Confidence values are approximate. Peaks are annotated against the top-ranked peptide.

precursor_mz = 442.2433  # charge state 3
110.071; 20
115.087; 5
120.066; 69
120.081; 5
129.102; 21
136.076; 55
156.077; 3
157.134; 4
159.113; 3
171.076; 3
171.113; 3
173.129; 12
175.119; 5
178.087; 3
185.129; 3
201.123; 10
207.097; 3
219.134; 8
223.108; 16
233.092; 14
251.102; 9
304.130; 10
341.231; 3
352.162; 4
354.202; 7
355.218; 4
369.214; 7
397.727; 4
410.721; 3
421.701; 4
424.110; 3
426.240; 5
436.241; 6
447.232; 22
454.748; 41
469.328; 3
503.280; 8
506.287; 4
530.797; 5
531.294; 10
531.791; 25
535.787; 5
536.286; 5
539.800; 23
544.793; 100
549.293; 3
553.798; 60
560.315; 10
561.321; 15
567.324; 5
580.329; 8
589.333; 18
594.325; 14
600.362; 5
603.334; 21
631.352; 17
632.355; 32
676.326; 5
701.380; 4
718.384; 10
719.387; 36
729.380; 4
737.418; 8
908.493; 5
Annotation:
b11-H2O++ 544.793
y1 120.066
b11++ 553.798
b9++ 454.748
b12++ 603.334
imm. H 110.071
b12-H2O++ 594.325
y2-H2O 201.123
b10++ 503.280
b6 737.418
y2 219.134
b6++ 369.214
precursor-H2O+++ 436.241
b8++ 426.240
b5 600.362
b9 908.493
int. AL-CO 157.134
b7++ 397.727
b4 469.328
b3 341.231
y11++ 549.293
int. AL 185.129
Interpretation: RALKMHGGGPTVT
Estimated probability: 99%
Next best: none
PTMs: none | Error: -0.1 ppm | Matched intensity: 47% | Bonds covered: 11 of 12 | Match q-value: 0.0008 | Protein match: C-1-tetrahydrofolate synthase, cytoplasmic (MTHFD1, P11586) | Position in protein: 702-714 | Organism: Homo sapiens | Order not fixed by the main ion series: R1-A2

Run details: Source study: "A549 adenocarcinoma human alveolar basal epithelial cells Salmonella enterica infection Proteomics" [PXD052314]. Species listed for the study: Escherichia coli and Homo sapiens. Sample conditions: strain: A549; material: cells. Keep in mind that nobody digested this sample with a protease before measuring it. Acquired on Orbitrap Exploris 480 with HCD.